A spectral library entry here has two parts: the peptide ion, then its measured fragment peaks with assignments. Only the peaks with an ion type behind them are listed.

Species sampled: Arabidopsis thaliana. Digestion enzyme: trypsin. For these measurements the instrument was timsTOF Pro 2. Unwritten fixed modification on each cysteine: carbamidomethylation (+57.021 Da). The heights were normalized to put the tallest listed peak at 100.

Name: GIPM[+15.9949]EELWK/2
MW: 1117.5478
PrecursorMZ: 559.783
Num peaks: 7
503.179 4 internal PM[+15.9949]EE
575.329 2 y4
704.354 5 y5
786.375 1 b7
851.399 6 y6
884.455 3 y7-64
948.450 100 y7
Confidence: very high

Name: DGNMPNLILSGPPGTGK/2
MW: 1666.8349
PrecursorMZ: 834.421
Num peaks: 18
287.098 13 b3
418.141 10 b4
438.271 19 internal PNLI
551.356 5 internal PNLIL
556.307 29 y6
613.327 75 y7
629.234 17 b6
691.374 10 y14^2
700.357 33 y8
724.307 6 b7-18
725.282 5 b7-17
742.314 5 b7
813.446 79 y9
838.376 17 b8-17
855.394 27 b8
926.523 41 y10
1153.639 10 y12
1250.708 100 y13
Confidence: very high

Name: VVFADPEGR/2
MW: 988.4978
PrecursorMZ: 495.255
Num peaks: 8
396.189 3 y7^2
445.725 2 y8^2
458.237 28 y4
532.272 8 b5
573.263 28 y5
644.300 29 y6
791.366 100 y7
890.444 2 y8
Confidence: very high